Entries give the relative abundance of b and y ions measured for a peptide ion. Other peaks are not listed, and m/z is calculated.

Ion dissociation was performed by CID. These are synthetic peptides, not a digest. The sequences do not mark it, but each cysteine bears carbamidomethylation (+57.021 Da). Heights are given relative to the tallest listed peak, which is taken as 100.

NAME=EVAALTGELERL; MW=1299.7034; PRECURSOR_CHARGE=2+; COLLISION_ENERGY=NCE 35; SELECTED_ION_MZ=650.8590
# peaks
229.118|4 [b_2]  288.203|12 [y_2]  300.155|4 [b_3]  371.193|7 [b_4]  417.246|14 [y_3]
484.277|15 [b_5]  501.285|1 [y_9++]  530.330|16 [y_4]  536.803|8 [y_10++]  585.324|100 [b_6]
642.346|8 [b_7]  659.372|8 [y_5]  716.394|56 [y_6]  771.388|5 [b_8]  817.441|63 [y_7]
884.472|7 [b_9]  930.525|25 [y_8]  1001.563|9 [y_9]  1013.515|7 [b_10]  1072.600|14 [y_10]

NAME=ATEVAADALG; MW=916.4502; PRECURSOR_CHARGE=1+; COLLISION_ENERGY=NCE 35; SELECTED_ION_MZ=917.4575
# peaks
472.240|2 [b_5]  543.277|2 [b_6]  658.304|5 [b_7]  729.341|24 [b_8]  842.425|100 [b_9]

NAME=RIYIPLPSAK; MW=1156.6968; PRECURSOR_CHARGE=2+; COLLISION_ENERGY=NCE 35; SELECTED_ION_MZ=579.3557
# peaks
218.150|7 [y_2]  305.182|3 [y_3]  322.200|3 [b_5++]  363.231|8 [y_7++]  402.235|47 [y_4]
433.256|5 [b_3]  515.319|2 [y_5]  546.340|33 [b_4]  612.372|17 [y_6]  643.393|2 [b_5]
725.456|2 [y_7]  756.477|100 [b_6]  888.519|2 [y_8]  940.561|11 [b_8]  1001.603|4 [y_9]
1011.599|17 [b_9]

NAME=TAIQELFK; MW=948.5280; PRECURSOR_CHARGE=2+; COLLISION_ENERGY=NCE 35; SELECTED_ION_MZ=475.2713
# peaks
147.113|4 [y_1]  173.092|29 [b_2]  286.176|11 [b_3]  294.181|13 [y_2]  389.229|59 [y_6++]
407.265|5 [y_3]  414.235|4 [b_4]  424.747|3 [y_7++]  536.308|14 [y_4]  543.277|3 [b_5]
656.361|7 [b_6]  664.366|50 [y_5]  777.451|100 [y_6]  803.430|7 [b_7]  848.488|4 [y_7]

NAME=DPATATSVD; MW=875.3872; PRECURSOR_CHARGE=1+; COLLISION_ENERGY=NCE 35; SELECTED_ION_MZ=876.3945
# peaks
456.209|8 [b_5]  492.230|3 [y_5]  557.257|30 [b_6]  593.278|8 [y_6]  644.289|27 [b_7]
664.315|2 [y_7]  743.357|100 [b_8]  761.368|2 [y_8]

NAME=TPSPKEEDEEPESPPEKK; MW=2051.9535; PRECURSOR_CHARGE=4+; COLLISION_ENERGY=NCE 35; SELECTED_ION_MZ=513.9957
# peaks
199.108|20 [b_2]  200.123|2 [y_5+++]  251.155|2 [y_4++]  275.208|12 [y_2]  286.140|3 [b_3]
299.682|26 [y_5++]  304.499|3 [y_8+++]  343.198|37 [y_6++]  383.193|2 [b_4]  385.190|2 [b_7++]
407.719|3 [y_7++]  428.870|1 [y_11+++]  442.703|9 [b_8++]  456.245|44 [y_8++]  471.884|3 [y_12+++]
501.303|34 [y_4]  507.225|9 [b_9++]  557.597|7 [y_14+++]  571.746|16 [b_10++]  585.288|12 [y_10++]
589.948|24 [y_15+++]  598.356|26 [y_5]  618.958|100 [y_16+++]  620.272|14 [b_11++]  636.290|4 [b_17+++]
640.330|4 [b_6]  642.801|8 [y_11++]  651.309|35 [y_17+++]  684.794|18 [b_12++]  685.388|40 [y_6]
707.323|3 [y_12++]  728.310|18 [b_13++]  769.373|2 [b_7]  771.844|2 [y_13++]  814.430|2 [y_7]
835.891|1 [y_14++]  884.400|3 [b_8]  889.884|12 [b_16++]  911.483|3 [y_8]  1013.442|1 [b_9]
1142.485|7 [b_10]

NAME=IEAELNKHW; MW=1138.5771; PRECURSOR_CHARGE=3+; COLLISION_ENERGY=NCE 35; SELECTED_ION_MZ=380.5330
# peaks
205.097|4 [y_1]  243.134|13 [b_2]  314.171|1 [b_3]  342.156|1 [y_2]  349.193|6 [y_5++]
443.214|1 [b_4]  449.233|100 [y_7++]  468.251|4 [b_8++]  513.754|92 [y_8++]  584.294|1 [y_4]
697.378|1 [y_5]

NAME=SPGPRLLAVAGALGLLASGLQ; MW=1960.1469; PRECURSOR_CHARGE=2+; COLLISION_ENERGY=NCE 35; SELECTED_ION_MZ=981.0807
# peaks
404.214|5 [y_4]  475.251|8 [y_5]  495.267|5 [b_5]  510.303|1 [b_11++]  588.335|24 [y_6]
608.352|13 [b_6]  630.875|14 [b_14++]  721.436|26 [b_7]  743.959|24 [b_16++]  758.441|13 [y_8]
779.477|21 [b_17++]  792.473|18 [b_8]  812.001|3 [y_17++]  822.993|11 [b_18++]  851.504|24 [b_19++]
860.528|3 [y_18++]  871.525|14 [y_9]  889.038|38 [y_19++]  891.541|55 [b_9]  908.046|100 [b_20++]
937.565|8 [y_20++]  942.562|2 [y_10]  962.578|20 [b_10]  999.583|4 [y_11]  1019.600|10 [b_11]
1070.620|11 [y_12]  1090.637|21 [b_12]  1169.689|5 [y_13]  1203.721|51 [b_13]  1240.726|4 [y_14]
1260.742|8 [b_14]  1353.810|3 [y_15]  1373.826|26 [b_15]  1486.910|49 [b_16]  1557.948|20 [b_17]
1644.979|2 [b_18]  1702.001|5 [b_19]

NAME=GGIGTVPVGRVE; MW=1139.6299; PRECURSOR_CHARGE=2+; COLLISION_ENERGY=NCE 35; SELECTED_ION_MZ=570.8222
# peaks
247.129|2 [y_2]  386.203|2 [b_5]  403.230|2 [y_3]  447.761|2 [b_10++]  457.259|6 [y_9++]
460.251|5 [y_4]  485.272|29 [b_6]  497.296|6 [b_11++]  513.801|4 [y_10++]  542.311|11 [y_11++]
559.320|4 [y_5]  656.373|100 [y_6]  681.393|3 [b_8]  738.414|1 [b_9]  755.441|7 [y_7]
856.489|3 [y_8]  894.516|3 [b_10]  913.510|4 [y_9]  993.584|2 [b_11]

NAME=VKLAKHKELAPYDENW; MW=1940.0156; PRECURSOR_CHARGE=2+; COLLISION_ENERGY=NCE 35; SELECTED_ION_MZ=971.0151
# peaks
341.255|4 [b_3]  412.292|3 [b_4]  448.183|2 [y_3]  540.387|8 [b_5]  559.856|1 [b_10++]
563.210|1 [y_4]  677.446|3 [b_6]  689.914|3 [b_12++]  747.427|35 [b_13++]  800.891|2 [y_13++]
805.541|14 [b_7]  811.949|24 [b_14++]  823.326|69 [y_6]  857.433|10 [y_14++]  868.970|45 [b_15++]
894.363|21 [y_7]  921.481|2 [y_15++]  934.583|5 [b_8]  1007.447|2 [y_8]  1047.667|33 [b_9]
1118.704|100 [b_10]  1136.490|3 [y_9]  1215.757|3 [b_11]  1264.584|11 [y_10]  1378.821|5 [b_12]
1401.643|18 [y_11]  1493.848|12 [b_13]  1529.738|4 [y_12]  1600.775|3 [y_13]  1622.890|2 [b_14]

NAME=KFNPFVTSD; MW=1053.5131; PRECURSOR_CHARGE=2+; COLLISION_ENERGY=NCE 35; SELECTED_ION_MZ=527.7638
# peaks
221.077|18 [y_2]  276.171|3 [b_2]  322.124|51 [y_3]  367.205|2 [b_6++]  390.214|32 [b_3]
417.729|2 [b_7++]  421.193|12 [y_4]  461.245|31 [b_8++]  487.266|5 [b_4]  568.261|2 [y_5]
634.335|16 [b_5]  665.314|48 [y_6]  733.403|100 [b_6]  779.357|6 [y_7]  834.451|39 [b_7]
921.483|14 [b_8]

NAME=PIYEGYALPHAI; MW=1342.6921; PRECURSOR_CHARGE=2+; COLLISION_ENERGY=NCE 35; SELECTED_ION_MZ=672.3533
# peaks
211.144|13 [b_2]  340.198|18 [y_3]  374.207|16 [b_3]  437.251|79 [y_4]  503.250|29 [b_4]
550.335|49 [y_5]  560.271|10 [b_5]  567.285|4 [y_10++]  571.287|74 [b_10++]  606.806|96 [b_11++]
621.372|37 [y_6]  623.827|2 [y_11++]  723.335|21 [b_6]  784.435|21 [y_7]  794.372|52 [b_7]
841.457|63 [y_8]  907.456|65 [b_8]  970.499|31 [y_9]  1004.509|6 [b_9]  1133.563|100 [y_10]
1141.568|3 [b_10]  1246.647|4 [y_11]

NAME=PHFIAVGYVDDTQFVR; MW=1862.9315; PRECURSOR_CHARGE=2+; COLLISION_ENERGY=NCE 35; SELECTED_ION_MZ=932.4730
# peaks
382.187|8 [b_3]  421.256|2 [y_3]  495.271|10 [b_4]  549.314|2 [y_4]  550.282|2 [b_10++]
566.309|26 [b_5]  650.362|21 [y_5]  665.377|44 [b_6]  722.398|16 [b_7]  765.389|18 [y_6]
815.417|1 [y_14++]  845.417|1 [b_15++]  880.416|24 [y_7]  883.947|8 [y_15++]  885.462|23 [b_8]
979.484|26 [y_8]  984.530|15 [b_9]  1099.557|10 [b_10]  1142.548|24 [y_9]  1199.569|100 [y_10]
1214.584|11 [b_11]  1298.638|35 [y_11]  1315.632|2 [b_12]  1369.675|32 [y_12]  1443.690|3 [b_13]
1482.759|17 [y_13]  1590.759|1 [b_14]  1629.827|18 [y_14]  1689.827|5 [b_15]